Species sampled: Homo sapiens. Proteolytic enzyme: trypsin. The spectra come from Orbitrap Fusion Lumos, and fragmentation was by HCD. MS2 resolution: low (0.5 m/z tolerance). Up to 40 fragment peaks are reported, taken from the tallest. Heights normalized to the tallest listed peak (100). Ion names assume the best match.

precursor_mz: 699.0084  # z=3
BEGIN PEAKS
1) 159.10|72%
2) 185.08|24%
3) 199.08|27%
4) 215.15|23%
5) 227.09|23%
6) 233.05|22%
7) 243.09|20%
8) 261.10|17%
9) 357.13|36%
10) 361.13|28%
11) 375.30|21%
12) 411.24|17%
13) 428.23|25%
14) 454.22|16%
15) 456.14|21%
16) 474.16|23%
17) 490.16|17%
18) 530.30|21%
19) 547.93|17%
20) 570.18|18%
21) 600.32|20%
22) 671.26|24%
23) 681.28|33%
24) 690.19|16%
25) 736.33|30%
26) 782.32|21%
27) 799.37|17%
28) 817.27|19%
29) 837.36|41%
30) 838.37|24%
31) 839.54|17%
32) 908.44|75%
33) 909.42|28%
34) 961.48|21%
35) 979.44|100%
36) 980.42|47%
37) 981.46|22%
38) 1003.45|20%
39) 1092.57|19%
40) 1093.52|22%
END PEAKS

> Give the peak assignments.
| m/z | ion |
|---|---|
| 361.13 | y3 +LTK |
| 736.33 | y6 +DME |
| 837.36 | y7 +T |
| 908.44 | y8 +A |
| 979.44 | y9 +A |
| 1092.57 | y10 +L |
| 261.10 | b2 +EM |
| 474.16 | b4 +NV |
| 817.27 | b7 +LTE |
| 1003.45 | b8 +W |
| 961.48 | y9-H2O |
| 243.09 | b2-H2O |
| 357.13 | b3-H2O |
| 456.14 | b4-H2O |
| 570.18 | b5-NH3 |
| 799.37 | b7-H2O |
| 233.05 | a2 |
| 490.16 | y9²⁺ or y4 |
| 671.26 | b6-NH3 or b12-H2O²⁺ |
| 159.10 | immonium W |
| 838.37 | y7 13C |
| 909.42 | y8 13C |
| 980.42 | y9 13C |

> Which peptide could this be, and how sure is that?
EMNVLTEWLAATDMELTK
Certainty: high

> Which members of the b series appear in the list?
b2, b4, b7 and b8.

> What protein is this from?
Dystrophin (DMD, P11532), residues 1579 to 1596.

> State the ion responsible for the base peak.
The signal at m/z 979.44 corresponds to y9, namely the last 9 residues (AATDMELTK), charge 1+.

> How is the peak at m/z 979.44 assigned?
The ion y9 accounts for m/z 979.44: the last 9 residues (AATDMELTK), charge 1+.